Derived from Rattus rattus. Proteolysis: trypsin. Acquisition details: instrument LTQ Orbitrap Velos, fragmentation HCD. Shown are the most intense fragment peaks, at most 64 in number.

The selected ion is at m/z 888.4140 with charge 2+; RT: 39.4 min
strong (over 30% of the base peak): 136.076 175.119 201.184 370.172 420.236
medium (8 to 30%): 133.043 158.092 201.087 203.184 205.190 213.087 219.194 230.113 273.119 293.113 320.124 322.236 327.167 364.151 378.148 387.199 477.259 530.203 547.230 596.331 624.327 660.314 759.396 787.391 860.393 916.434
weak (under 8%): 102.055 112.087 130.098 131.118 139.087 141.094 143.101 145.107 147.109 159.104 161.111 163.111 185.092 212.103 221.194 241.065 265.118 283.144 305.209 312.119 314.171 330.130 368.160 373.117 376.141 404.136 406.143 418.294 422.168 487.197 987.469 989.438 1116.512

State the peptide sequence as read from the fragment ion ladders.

The precursor is at m/z 888.4140, its charge is 2+, and its neutral mass is 1774.813 Da.

In the y series, reading runs from the C-terminus and begins at water plus a proton (19.018):
y1 175.119: +156.101 = R
y3 387.199: +212.080 = maybe D + P; order not shown
y4 547.230: +160.031 = C(+57.02)
y5 660.314: +113.084 = L/I
y7 860.393: +200.079 = maybe A + E; order not shown
y8 989.438: +129.045 = E
From the end of the y ladder to the whole peptide (MH+): 786.38 = a gap that this step does not resolve

b ions read from the N-terminal end; the starting point is a proton (1.007):
b1 420.236: +419.229 = D with the terminal +304.21
b2 477.259: +57.023 = G
b3 624.327: +147.068 = F
b4 787.391: +163.064 = Y
b5 916.434: +129.043 = E
b6 987.469: +71.035 = A
b7 1116.512: +129.043 = E

What the steps support is (+304.21)-DGFYEAELC(+57.02)(212.080 Da)R; they leave the rest open. I and L are not distinguished.

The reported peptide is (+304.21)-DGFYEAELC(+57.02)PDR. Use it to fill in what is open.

212.080 Da is PD, whose residues add up to 212.080.
Calculated mass 1774.814 Da; observed 1774.813 Da.

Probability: 99%
Peak labels:
| m/z | ion |
|---|---|
| 175.119 | y1 |
| 420.236 | b1 |
| 370.172 | y3-17 |
| 136.076 | Y immonium |
| 624.327 | b3 |
| 596.331 | a3 |
| 477.259 | b2 |
| 387.199 | y3 |
| 660.314 | y5 |
| 293.113 | int. YE |
| 860.393 | y7 |
| 273.119 | y2-17 |
| 158.092 | y1-17 |
| 213.087 | int. PD |
| 916.434 | b5 |
| 133.043 | C(cam) immonium |
| 787.391 | b4 |
| 201.087 | int. EA |
| 547.230 | y4 |
| 530.203 | y4-17 |
| 364.151 | int. YEA |
| 759.396 | a4 |
| 373.117 | int. C(+57.02)PD |
| 987.469 | b6 |
| 112.087 | R-17 immonium |
| 185.092 | int. PD-28 |
| 330.130 | int. EAE |
| 1116.512 | b7 |
| 102.055 | E immonium |
| 265.118 | int. YE-28 |
| 989.438 | y8 |
| 312.119 | int. EAE-18 |
| 368.160 | int. GFY |
| 314.171 | int. AEL |
| 305.209 | cleaved tag |